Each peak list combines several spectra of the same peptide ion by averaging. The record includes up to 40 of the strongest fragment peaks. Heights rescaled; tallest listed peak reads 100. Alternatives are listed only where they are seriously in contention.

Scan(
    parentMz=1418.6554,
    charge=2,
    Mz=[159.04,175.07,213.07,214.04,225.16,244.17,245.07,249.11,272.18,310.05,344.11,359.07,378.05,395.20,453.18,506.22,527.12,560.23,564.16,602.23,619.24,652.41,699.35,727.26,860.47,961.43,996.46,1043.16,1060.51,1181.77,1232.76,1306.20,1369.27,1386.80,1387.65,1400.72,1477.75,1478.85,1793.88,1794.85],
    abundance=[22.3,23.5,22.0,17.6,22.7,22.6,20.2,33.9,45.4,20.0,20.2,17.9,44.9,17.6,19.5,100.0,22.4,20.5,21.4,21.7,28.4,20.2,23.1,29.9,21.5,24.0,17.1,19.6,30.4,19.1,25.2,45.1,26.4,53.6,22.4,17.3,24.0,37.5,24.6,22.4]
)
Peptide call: TM(+15.99)EWYTTNPDYWGDVTGALLPHPR, probability 99%
Modified residues: oxidation on M2; Intensity explained: 53%; Residues the ladder does not order: T1-M2, T6-N8, P9-W12, G13-D14, G17-L19, P21-H22
Labelled peaks:
175.07 y1
272.18 y2
506.22 y4
619.24 y5
860.47 y8
961.43 y9
1060.51 y10
1232.76 y12
1793.88 y16
249.11 b2
378.05 b3
564.16 b4
727.26 b5
1043.16 b8
602.23 y5-NH3
699.35 a5
1400.72 y13-H2O or b11-H2O
159.04 imm W
1794.85 y16 13C

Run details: Sample origin: Zea mays. Fragmentation | HCD. Fragment masses are of low resolution, good to about 0.5 m/z.